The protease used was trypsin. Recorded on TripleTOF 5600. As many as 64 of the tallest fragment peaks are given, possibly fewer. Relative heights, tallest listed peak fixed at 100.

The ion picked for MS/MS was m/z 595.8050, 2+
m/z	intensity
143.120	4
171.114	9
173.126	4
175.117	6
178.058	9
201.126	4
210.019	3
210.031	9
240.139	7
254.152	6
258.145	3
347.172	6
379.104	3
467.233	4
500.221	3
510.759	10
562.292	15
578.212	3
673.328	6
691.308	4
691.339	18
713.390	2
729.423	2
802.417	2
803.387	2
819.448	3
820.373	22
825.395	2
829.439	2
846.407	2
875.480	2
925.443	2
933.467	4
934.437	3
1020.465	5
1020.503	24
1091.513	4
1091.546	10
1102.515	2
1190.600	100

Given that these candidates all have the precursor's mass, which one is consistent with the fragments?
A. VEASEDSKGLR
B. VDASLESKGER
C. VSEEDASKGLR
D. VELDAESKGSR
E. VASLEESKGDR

VASLEESKGDR, labeled E. Series b and y, matched ions: 2 for A, 2 for B, 2 for C, 2 for D and 12 for E.

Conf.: 0.99
Annotation: 175.117 is y_1+; 347.172 is y_3+; 562.292 is y_5+; 691.339 is y_6+; 820.373 is y_7+; 933.467 is y_8+; 467.233 is y_8++; 1020.503 is y_9+; 510.759 is y_9++; 1091.546 is y_10+; 171.114 is b_2+; 258.145 is b_3+; 673.328 is y_6-H2O+; 143.120 is a_2+; 1190.600 is prec+; 201.126 is internal SL